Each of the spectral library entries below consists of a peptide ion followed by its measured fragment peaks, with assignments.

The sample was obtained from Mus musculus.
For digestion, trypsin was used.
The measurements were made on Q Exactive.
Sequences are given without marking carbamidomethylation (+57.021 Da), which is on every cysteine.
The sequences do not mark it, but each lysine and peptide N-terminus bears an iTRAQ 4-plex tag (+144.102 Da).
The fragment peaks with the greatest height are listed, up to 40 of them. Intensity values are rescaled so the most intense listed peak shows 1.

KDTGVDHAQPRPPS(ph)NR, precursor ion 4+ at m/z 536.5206
904.4979 [0.091] = b6, 788.4154 [0.089]
757.3848 [0.048] = y14-H3PO4²⁺, 628.8160 [0.070] = y11-H3PO4²⁺
571.3024 [0.216] = y10-H3PO4²⁺, 562.7909 [0.042]
552.2880 [0.087] = y5-H3PO4, 521.2814 [0.066] = b7²⁺
512.2784 [0.126] = b7-H2O²⁺, 512.0280 [0.111] = prec-H3PO4⁴⁺
502.7732 [0.148] = y9-H3PO4²⁺, 452.7529 [0.202] = b6²⁺
427.2494 [0.097], 426.2461 [0.089]
415.0367 [0.162], 403.2256 [0.036] = y7-H3PO4²⁺
381.2416 [0.053], 381.2051 [0.039]
359.0285 [0.108], 345.7049 [0.082] = b4²⁺
344.9765 [0.150], 323.6918 [0.038]
299.0619 [1.000], 291.2159 [0.038]
281.0509 [0.056], 266.6700 [0.228] = b2²⁺
254.1610 [0.036], 253.0932 [0.050]
239.0950 [0.106], 237.1347 [0.038]
230.6770 [0.045], 223.0636 [0.068]
209.1033 [0.049], 195.1585 [0.069]
175.1192 [0.114] = y1, 167.0556 [0.306]
149.0448 [0.062], 145.1087 [0.051] = cleaved tag
112.0871 [0.056] = imm. R-NH3, 110.0716 [0.285] = imm. H
Confidence: 99%

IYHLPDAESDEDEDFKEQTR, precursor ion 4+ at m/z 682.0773
1196.6014 [0.130] = y8, 952.5331 [0.207] = y6
922.4088 [0.163] = y14²⁺ 13C, 921.9062 [0.121] = y14²⁺
821.8678 [0.320] = y12²⁺, 811.9816 [0.130]
763.4572 [0.139], 720.8401 [0.244] = y10²⁺
671.4003 [0.155] = b4, 656.3200 [0.148] = y9²⁺
635.8235 [0.140], 611.3241 [0.119]
598.8054 [0.324] = y8²⁺, 567.2947 [0.143]
558.3157 [0.935] = b3, 533.2678 [0.143] = y4
530.3215 [0.633] = a3, 476.7705 [0.895] = y6²⁺
442.2445 [0.208] = b6²⁺, 424.2188 [0.114]
421.2575 [0.380] = b2, 414.2122 [0.115] = internal-YHL
413.1668 [0.120] = internal-PDAE, 404.2247 [0.174] = y3
374.6961 [0.114], 284.1240 [0.373] = internal-PDA
280.1293 [0.167], 279.6623 [0.314] = b3²⁺
273.1347 [0.212], 265.6643 [0.404]
258.1920 [0.179] = b1, 245.0769 [0.169] = internal-DE
213.0870 [0.832] = internal-PD, 187.0715 [0.128] = internal-DA
185.0923 [0.330] = internal-PD-CO, 175.1190 [0.299] = y1
145.1094 [0.265] = cleaved tag, 134.0448 [0.116]
110.0716 [1.000] = imm. H, 102.0554 [0.218] = imm. E
Confidence: 99%

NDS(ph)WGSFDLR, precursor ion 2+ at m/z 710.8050
1178.5227 [0.085], 1161.4989 [0.032]
1064.4797 [0.051] = y9-H3PO4, 1035.4261 [0.064] = b8-H3PO4
967.4641 [0.028], 949.4506 [0.080] = y8-H3PO4
880.4318 [0.033] = y7, 773.3321 [0.030] = b6-H3PO4
755.3231 [0.031], 694.3517 [0.057] = y6
686.3041 [0.023] = b5-H3PO4, 662.8317 [0.064]
661.8174 [0.028] = prec-H3PO4²⁺, 629.2806 [0.033] = b4-H3PO4
601.2842 [0.038], 443.2012 [0.105] = b3-H3PO4
391.2066 [0.021], 374.1792 [0.136] = b2
350.1343 [0.020] = internal-SFD, 302.1944 [0.027]
291.2146 [0.037], 288.2031 [1.000] = y2
271.1767 [0.082] = y2-NH3, 263.1028 [0.023] = internal-FD
259.1514 [0.095] = b1, 253.1663 [0.030]
231.1576 [0.028] = a1, 201.1235 [0.029]
175.1191 [0.340] = y1, 162.1346 [0.036]
158.0926 [0.095] = y1-NH3, 157.1088 [0.028] = y1-H2O
156.1131 [0.055], 145.1139 [0.017]
145.1094 [0.112] = cleaved tag, 130.0655 [0.036]
120.0810 [0.108] = imm. F, 112.0873 [0.045] = imm. R-NH3
110.0716 [0.033], 101.0880 [0.013]
Confidence: 99%

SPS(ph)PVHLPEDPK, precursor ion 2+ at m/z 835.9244
1185.6084 [0.044] = b10-H3PO4, 1087.5012 [0.029]
921.4302 [0.025], 885.4099 [0.026]
862.4883 [0.023], 844.4803 [0.058] = b7-H3PO4
816.4837 [0.035], 788.3961 [0.027]
786.4401 [0.030], 749.4048 [0.024]
731.3962 [0.091] = b6-H3PO4, 729.3908 [0.089] = y5
703.4012 [0.043], 613.3458 [0.038]
594.3387 [0.035] = b5-H3PO4, 592.2733 [0.038]
566.3440 [0.023], 544.2875 [0.031]
500.2623 [0.029], 447.2701 [0.023] = internal-PVHL
431.2042 [0.068], 403.2097 [0.021]
398.2161 [0.122] = b3-H3PO4, 388.2682 [1.000] = y2
387.2662 [0.029], 378.2151 [0.027]
370.2567 [0.037] = y2-H2O, 334.1880 [0.033] = internal-PVH
301.1998 [0.037] = a2, 292.1776 [0.027]
291.2149 [0.130] = y1, 251.1505 [0.056] = internal-HL
232.1409 [0.037] = b1, 228.1822 [0.038]
223.1551 [0.024] = internal-HL-CO, 175.1191 [0.031]
167.0817 [0.026], 145.1138 [0.025]
145.1089 [0.124] = cleaved tag, 110.0716 [0.067] = imm. H
Confidence: 95%

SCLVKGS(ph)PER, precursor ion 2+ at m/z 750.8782
1287.6613 [0.123], 1286.6628 [0.082]
1276.6831 [0.148], 1269.6512 [0.074]
1258.6697 [0.556], 1241.6545 [0.136]
1172.6422 [0.143] = y9-H3PO4 13C, 1171.6329 [0.137] = y9-H3PO4
1011.6057 [0.094] = y8-H3PO4, 1002.5671 [0.138] = b7-H3PO4
898.5241 [0.155] = y7-H3PO4, 876.5250 [0.148] = b5
799.4576 [0.167] = y6-H3PO4, 710.8943 [0.365]
701.8890 [1.000] = prec-H3PO4²⁺, 701.3847 [0.152]
693.3834 [0.146], 692.8843 [0.120]
688.3891 [0.069], 680.8768 [0.077]
672.3738 [0.065], 604.3242 [0.204] = b4
527.2570 [0.265] = y5-H3PO4, 505.2567 [0.357] = b3
477.2609 [0.196] = a3, 470.2363 [0.073] = y4-H3PO4
414.2475 [0.108], 401.2144 [0.528] = y3
392.1721 [0.229] = b2, 374.1608 [0.071] = b2-H2O
364.1768 [0.093] = a2, 239.1617 [0.064]
232.1409 [0.176] = b1, 227.1024 [0.079] = internal-PE
204.1456 [0.099] = a1, 183.0992 [0.073]
175.1191 [0.656] = y1, 163.1195 [0.092]
145.1095 [0.200] = cleaved tag, 112.0873 [0.166] = imm. R-NH3
Confidence: 99%

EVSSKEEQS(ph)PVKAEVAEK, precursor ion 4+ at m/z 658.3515
1123.5957 [0.131], 803.1095 [0.157]
800.4327 [0.205], 796.7709 [0.494]
796.4393 [0.218], 791.1009 [0.155]
790.4445 [0.367] = y6, 753.7526 [0.226]
720.7313 [0.242], 719.4057 [0.235] = y5
648.3516 [0.265], 638.8637 [0.171]
638.6100 [0.203], 638.3206 [0.320]
637.8284 [0.502] = b9-H3PO4²⁺, 634.3557 [0.906] = prec-H3PO4⁴⁺ 13C2
634.1065 [1.000] = prec-H3PO4⁴⁺ 13C, 633.8563 [0.890] = prec-H3PO4⁴⁺
633.3524 [0.264], 629.8856 [0.822] = y9²⁺
629.6007 [0.298], 629.3497 [0.187]
603.3159 [0.169] = b8²⁺, 590.3637 [0.395] = y4
539.2858 [0.427] = b7²⁺, 531.8219 [0.427] = y7²⁺
491.2946 [0.486] = y3, 474.7660 [0.312] = b6²⁺
420.2576 [0.202] = y2, 410.2441 [0.157] = b5²⁺
373.2195 [0.172] = b2, 291.2149 [0.880] = y1
274.1521 [0.465] = b1, 273.6956 [0.416]
246.1567 [0.244] = a1, 175.1192 [0.297]
145.1137 [0.134], 145.1093 [0.610] = cleaved tag
110.0715 [0.453], 102.0554 [0.214] = imm. E
Confidence: 99%